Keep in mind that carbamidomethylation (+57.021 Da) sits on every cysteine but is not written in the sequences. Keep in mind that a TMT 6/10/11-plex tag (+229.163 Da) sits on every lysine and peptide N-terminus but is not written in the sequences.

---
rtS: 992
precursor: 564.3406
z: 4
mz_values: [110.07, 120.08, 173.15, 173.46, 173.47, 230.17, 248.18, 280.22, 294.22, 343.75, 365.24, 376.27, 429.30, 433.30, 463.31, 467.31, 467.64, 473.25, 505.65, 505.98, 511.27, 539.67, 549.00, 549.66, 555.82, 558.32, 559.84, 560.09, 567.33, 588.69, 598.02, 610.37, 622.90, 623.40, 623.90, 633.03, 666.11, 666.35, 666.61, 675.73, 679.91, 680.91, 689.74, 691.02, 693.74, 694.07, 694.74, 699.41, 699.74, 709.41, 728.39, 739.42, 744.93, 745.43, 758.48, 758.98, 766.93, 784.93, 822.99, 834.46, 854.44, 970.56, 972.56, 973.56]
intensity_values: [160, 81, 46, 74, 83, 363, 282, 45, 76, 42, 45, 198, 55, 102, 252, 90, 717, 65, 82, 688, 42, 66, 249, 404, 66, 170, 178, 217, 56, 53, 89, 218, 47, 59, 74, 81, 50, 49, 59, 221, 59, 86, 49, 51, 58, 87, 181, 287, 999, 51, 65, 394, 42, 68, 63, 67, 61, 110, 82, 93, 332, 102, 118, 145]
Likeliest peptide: KVLKEDDEFSK (confidence 0.99)
Modified residues: only the fixed ones
Calculated monoisotopic mass: 2253.3392 Da
Intensity explained: 47%
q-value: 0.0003
Protein: Initiation factor 2 beta-like protein (CTHT_0051270, G0SDC3)
Position in protein: 135-145
Species: Chaetomium thermophilum
Precursor neutral mass: 2253.333 Da
Residues the ladder does not order: K4-E5
Peak labels:
| m/z | ion |
|---|---|
| 120.08 | imm F |
| 230.17 | intact tag |
| 294.22 | b1^2 |
| 343.75 | b2^2 |
| 376.27 | y1 |
| 429.30 | b5^3 |
| 463.31 | y2 |
| 467.64 | b6^3 |
| 505.98 | b7^3 |
| 549.00 | b8^3 |
| 559.84 | precursor-H2O^4 |
| 560.09 | precursor-NH3^4 |
| 598.02 | b9^3 |
| 610.37 | y3 |
| 728.39 | y8^2 |
| 739.42 | y4 |
| 784.93 | y9^2 |
| 822.99 | b8^2 |
| 834.46 | y10^2 |
| 854.44 | y5 |

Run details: Species sampled: Thermochaetoides thermophila. The enzyme used for digestion was trypsin. The peptide ions were fragmented by HCD; the mass spectrometer was Q Exactive Plus.